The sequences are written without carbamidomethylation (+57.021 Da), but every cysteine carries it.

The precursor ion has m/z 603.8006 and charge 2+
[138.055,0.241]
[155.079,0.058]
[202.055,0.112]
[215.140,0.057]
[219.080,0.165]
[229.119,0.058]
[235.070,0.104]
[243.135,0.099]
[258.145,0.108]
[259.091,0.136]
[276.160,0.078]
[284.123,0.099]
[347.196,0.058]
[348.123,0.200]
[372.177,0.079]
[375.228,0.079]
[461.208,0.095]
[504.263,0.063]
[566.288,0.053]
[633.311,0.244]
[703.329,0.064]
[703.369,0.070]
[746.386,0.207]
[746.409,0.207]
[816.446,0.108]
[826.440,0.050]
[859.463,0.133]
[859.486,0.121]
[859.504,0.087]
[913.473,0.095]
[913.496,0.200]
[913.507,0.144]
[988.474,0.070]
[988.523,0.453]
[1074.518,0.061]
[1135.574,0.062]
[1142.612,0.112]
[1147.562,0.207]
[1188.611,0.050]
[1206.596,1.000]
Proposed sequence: AM(+15.99)ELIEEVEK
Match confidence: 99%
Modified residues: oxidation on M2; Formula: C51H87N11O20S; Precursor error: +1.4 ppm; Matched intensity: 55%; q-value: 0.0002; Measured neutral mass: 1205.587 Da; Residues whose order the peaks leave open: E9-K10
Assigned peaks: y2 at 276.160, y3 at 375.228, y4 at 504.263, y5 at 633.311, y6 at 746.386, y7 at 859.486, y8 at 988.523, y9 at 1135.574, b2 at 219.080, b3 at 348.123, b4 at 461.208, b6 at 703.329, y2-H2O at 258.145, b3-CH4SO at 284.123, p at 1206.596, int IEE at 372.177

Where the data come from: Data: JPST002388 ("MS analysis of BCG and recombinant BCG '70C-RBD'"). Sample details: organism: Mycobacterium bovis BCG; medium: Sauton medium; extract: SDS-PAGE gel band, in-gel trypsin digest. Protease: trypsin. Instrument = TripleTOF 5600.